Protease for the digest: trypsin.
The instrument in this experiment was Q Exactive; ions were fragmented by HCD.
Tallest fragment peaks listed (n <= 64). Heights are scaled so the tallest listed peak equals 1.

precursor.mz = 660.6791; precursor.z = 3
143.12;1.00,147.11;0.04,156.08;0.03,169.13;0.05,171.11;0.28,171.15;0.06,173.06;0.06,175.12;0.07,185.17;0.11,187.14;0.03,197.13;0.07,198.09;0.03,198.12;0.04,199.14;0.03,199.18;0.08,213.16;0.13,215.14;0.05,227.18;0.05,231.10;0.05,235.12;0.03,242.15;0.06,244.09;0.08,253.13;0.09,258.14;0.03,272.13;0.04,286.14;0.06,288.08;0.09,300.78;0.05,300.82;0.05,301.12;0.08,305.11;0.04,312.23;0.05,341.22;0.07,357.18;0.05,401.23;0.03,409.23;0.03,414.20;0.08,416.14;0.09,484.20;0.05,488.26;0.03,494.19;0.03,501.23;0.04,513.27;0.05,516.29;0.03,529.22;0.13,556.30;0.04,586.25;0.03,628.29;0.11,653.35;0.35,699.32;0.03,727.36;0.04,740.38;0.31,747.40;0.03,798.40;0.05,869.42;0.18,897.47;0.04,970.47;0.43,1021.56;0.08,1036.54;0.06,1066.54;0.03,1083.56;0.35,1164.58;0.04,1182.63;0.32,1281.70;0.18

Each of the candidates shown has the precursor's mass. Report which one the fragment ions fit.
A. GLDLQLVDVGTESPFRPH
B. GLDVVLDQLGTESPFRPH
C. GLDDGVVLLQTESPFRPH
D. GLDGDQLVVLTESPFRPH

Option D.

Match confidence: confident, 99%
Peak labels:
143.12	a2
970.47	y8
653.35	y5
1083.56	y9
1182.63	y10
740.38	y6
171.11	b2
869.42	y7
1281.70	y11
213.16	internal-LV
185.17	internal-LV-CO
288.08	internal-DGD
253.13	y2
416.14	internal-DGDQ
414.20	internal-GDQL
301.12	internal-GDQ
244.09	internal-DQ
197.13	internal-LT-H2O
341.22	internal-QLV
242.15	internal-QL
286.14	b3
173.06	internal-DG
171.15	internal-VV-CO
312.23	internal-LVV
357.18	internal-DQL
215.14	internal-LT
798.40	b8
231.10	internal-TE
556.30	y4
897.47	b9
401.23	internal-PFR
1066.54	y9-NH3
199.14	internal-VV
235.12	y2-H2O
156.08	y1
409.23	y3
187.14	internal-LT-CO
586.25	b6
699.32	b7
258.14	a3